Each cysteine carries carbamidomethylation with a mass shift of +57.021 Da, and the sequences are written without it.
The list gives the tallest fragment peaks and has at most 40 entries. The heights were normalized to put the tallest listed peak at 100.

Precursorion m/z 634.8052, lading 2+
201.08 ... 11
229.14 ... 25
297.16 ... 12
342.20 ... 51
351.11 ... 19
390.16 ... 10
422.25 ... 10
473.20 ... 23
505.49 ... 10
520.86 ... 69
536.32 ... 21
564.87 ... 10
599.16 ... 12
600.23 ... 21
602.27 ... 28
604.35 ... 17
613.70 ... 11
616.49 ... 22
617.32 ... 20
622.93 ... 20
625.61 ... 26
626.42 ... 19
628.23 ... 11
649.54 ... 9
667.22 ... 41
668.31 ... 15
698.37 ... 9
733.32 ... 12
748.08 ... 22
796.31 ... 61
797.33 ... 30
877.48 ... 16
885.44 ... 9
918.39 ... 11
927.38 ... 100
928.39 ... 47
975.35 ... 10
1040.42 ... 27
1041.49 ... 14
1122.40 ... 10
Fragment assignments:
| m/z | ion |
|---|---|
| 201.08 | a2 |
| 229.14 | b2 |
| 342.20 | b3 |
| 351.11 | y3 |
| 422.25 | y4 |
| 473.20 | b4 |
| 520.86 | y9++ |
| 536.32 | y5 |
| 602.27 | b5 |
| 625.61 | parent-H2O++ |
| 667.22 | y6 |
| 668.31 | y6 isotope |
| 733.32 | b6 |
| 796.31 | y7 |
| 797.33 | y7 isotope |
| 918.39 | b8 |
| 927.38 | y8 |
| 928.39 | y8 isotope |
| 975.35 | b9 |
| 1040.42 | y9 |
| 1041.49 | y9 isotope |
| 1122.40 | b10 |
Top candidate: DLLMEMNAGFK, very strong
Elemental formula: C55H89N13O17S2
Calculated monoisotopic mass: 1267.5941 Da
Error: +1.4 ppm
Explained intensity: 72%
Observed mass: 1267.596 Da

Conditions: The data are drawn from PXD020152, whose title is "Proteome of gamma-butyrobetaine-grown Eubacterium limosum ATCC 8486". Sample species: Eubacterium limosum. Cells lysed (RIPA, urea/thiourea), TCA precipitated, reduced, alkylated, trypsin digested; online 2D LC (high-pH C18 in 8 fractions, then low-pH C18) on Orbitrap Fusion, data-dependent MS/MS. Recorded for this sample: strain: ATCC 8486; genome: CP019962.1; material: cells; treatment: gamma-butyrobetaine as growth substrate; dose: 50 mM; medium: defined anaerobic low salt medium. Digestion: trypsin. Recorded on Orbitrap Fusion. MS2 resolution: low (0.5 m/z tolerance).